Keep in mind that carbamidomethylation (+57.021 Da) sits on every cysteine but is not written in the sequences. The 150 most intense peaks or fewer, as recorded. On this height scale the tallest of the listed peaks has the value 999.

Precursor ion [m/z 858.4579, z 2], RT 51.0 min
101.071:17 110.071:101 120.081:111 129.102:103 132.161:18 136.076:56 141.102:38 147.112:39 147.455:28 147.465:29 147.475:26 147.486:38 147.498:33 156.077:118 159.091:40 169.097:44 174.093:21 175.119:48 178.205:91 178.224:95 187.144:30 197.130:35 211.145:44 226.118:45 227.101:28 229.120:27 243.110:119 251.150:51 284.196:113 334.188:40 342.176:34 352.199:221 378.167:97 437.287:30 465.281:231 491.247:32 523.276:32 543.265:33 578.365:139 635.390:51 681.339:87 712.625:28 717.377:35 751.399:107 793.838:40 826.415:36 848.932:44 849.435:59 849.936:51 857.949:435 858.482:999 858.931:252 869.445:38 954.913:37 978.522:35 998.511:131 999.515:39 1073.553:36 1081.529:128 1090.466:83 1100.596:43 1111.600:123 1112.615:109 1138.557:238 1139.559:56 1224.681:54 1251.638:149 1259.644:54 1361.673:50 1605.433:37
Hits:
1. LTHLLGPDWLLDVSH (confident, 99%)
Modified residues: none
Molecular formula: C80H122N20O22
Calculated mass: 1714.9043 Da
Explained intensity: 34%
Cleavages seen: 9 of 14
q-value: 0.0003
Observed mass: 1714.901 Da
Termini: one end was not made by the enzyme
Order taken from the database: L1-T2, P7-D8, W9-D12
Matched peaks:
110.071  imm. H
156.077  y1
159.091  imm. W
187.144  a2
197.130  b2-H2O
229.120  int(LD)
243.110  y2
251.150  int(HL)
284.196  int(LLG)
334.188  b3-H2O
342.176  y3
352.199  b3
437.287  a4
465.281  b4
578.365  b5
635.390  b6
751.399  y13++
869.445  y7
1081.529  y9
1138.557  y10
1139.559  y10 isotope
1251.638  y11

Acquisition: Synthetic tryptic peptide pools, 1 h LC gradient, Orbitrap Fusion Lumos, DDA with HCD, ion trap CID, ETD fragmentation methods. Experimental condition: run type: standard; material: synthetic tryptic peptide pool. For these spectra the fragmentation method was HCD. Material: synthetic peptides.